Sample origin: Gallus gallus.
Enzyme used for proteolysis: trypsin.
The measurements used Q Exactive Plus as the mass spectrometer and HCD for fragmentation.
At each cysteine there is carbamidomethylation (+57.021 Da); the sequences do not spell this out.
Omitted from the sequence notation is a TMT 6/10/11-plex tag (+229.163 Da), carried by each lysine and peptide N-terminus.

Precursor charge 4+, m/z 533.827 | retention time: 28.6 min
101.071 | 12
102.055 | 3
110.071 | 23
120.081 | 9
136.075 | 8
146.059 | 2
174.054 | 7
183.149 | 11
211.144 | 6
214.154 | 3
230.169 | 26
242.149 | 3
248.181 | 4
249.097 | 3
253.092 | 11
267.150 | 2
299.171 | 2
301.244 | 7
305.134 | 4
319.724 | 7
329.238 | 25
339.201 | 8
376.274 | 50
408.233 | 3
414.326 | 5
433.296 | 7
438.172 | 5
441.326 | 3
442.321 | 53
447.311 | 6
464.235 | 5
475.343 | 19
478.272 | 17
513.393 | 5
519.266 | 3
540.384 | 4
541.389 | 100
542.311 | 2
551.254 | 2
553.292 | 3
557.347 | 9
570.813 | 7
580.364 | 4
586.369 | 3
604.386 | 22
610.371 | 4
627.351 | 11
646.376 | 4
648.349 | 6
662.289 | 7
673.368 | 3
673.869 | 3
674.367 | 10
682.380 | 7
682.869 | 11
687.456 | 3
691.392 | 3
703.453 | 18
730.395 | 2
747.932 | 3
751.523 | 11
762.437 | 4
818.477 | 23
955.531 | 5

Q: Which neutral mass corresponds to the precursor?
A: 2131.279 Da, obtained as 4 × (m/z − 1.00728).

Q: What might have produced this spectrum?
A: VIVPLQLGQHDVEVK
Confidence: almost certain, 99%

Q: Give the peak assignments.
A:
imm(Q)	101.071
imm(E)	102.055
imm(H)	110.071
int(PL-CO)	183.149
int(PL)	211.144
int(LQ-CO)	214.154
tag ion	230.169
int(LQ)	242.149
int(HD)	253.092
int(QLG)	299.171
a1+	301.244
b1+	329.238
int(PLQ)	339.201
y1+	376.274
a2+	414.326
int(GQHD)	438.172
b2+	442.321
y2+	475.343
y6++	478.272
a3+	513.393
b3+	541.389
y8++	570.813
y3-H2O+	586.369
y3+	604.386
y9++	627.351
y10-H2O++	682.380
y10-NH3++	682.869
y4+	703.453
y11++	747.932
b5+	751.523
y5+	818.477
y6+	955.531